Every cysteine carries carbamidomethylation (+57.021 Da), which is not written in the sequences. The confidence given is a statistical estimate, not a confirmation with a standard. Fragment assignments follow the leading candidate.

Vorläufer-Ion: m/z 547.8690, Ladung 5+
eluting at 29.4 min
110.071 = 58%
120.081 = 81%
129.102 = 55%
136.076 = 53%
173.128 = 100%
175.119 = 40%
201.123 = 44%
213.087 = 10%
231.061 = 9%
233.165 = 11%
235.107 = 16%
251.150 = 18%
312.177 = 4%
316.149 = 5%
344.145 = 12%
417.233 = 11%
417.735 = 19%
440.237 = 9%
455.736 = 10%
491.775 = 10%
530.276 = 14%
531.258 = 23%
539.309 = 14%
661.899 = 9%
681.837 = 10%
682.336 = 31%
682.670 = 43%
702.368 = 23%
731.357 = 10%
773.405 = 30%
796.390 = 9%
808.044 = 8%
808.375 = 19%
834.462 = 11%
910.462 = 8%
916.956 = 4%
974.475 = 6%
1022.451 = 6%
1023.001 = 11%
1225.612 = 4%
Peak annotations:
y1 +R 175.119
y2 +H 312.177
y3 +Q 440.237
y4 +V 539.309
y5 +Y 702.368
y6 +A 773.405
y7 +H 910.462
y7++ 455.736
y10 +SDL 1225.612
y11++ +H 681.837
y15++ 916.956
y16++ +D 974.475
y17++ +P 1023.001
y17+++ 682.336
y18+++ +F 731.357
y20+++ +DD 808.044
b2 +LS 201.123
a2 173.128
int. PD 213.087
int. DD 231.061
int. AY 235.107
int. IH 251.150
int. SLD 316.149
int. LDD 344.145
imm(H) 110.071
imm(F) 120.081
imm(Y) 136.076
y17+++ 13C 682.670
y20+++ 13C 808.375
Suggested sequence: LSLDDFPDNKDIHSDLHAYVQHR
Confidence in the match: 99%
Modifications: none; Chemical formula: C120H179N35O39; Explained intensity: 80%; Taxon: Homo sapiens; Observed mass: 2734.309 Da

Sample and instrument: The material is from Homo sapiens. The protein sample was treated with trypsin for digestion. Fragmentation mode: HCD.